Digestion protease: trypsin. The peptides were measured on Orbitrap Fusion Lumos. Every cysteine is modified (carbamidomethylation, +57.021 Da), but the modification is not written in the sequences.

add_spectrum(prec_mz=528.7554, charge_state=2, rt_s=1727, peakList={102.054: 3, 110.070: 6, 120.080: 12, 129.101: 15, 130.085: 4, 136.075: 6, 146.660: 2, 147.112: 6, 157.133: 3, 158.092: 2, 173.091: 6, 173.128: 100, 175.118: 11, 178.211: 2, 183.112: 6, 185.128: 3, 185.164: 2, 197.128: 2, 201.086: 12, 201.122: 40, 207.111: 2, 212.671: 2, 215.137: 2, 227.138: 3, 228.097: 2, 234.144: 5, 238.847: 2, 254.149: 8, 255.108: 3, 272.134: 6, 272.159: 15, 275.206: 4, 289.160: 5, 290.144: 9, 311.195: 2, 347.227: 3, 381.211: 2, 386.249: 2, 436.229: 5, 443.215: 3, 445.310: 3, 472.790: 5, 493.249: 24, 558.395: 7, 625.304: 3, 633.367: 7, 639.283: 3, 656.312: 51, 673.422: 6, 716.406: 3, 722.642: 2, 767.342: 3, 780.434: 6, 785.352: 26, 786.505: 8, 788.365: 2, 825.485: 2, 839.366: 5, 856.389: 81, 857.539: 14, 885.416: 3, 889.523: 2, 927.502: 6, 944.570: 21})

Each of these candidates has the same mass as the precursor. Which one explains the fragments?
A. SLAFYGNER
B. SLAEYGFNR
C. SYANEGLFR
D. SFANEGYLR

The answer is B.

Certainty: very strong, 99%
Annotation: 175.118 y1 +R | 289.160 y2 +N | 436.229 y3 +F | 493.249 y4 +G | 656.312 y5 +Y | 785.352 y6 +E | 856.389 y7 +A | 201.122 b2 +SL | 272.159 b3 +A | 158.092 y1-NH3 | 272.134 y2-NH3 | 639.283 y5-NH3 | 767.342 y6-H2O | 839.366 y7-NH3 | 183.112 b2-H2O | 254.149 b3-H2O | 173.128 a2 | 157.133 int(LA-CO) | 173.091 int(AE-CO) | 185.128 int(LA) | 201.086 int(AE) | 102.054 Imm-E | 120.080 Imm-F | 136.075 Imm-Y
Probable second peptide in the scan: ISALDLGIKK/2 at m/z 529.33, with 147.112 y1 | 275.206 y2 | 445.310 y4 | 558.395 y5 | 673.422 y6 | 786.505 y7 | 857.539 y8 | 944.570 y9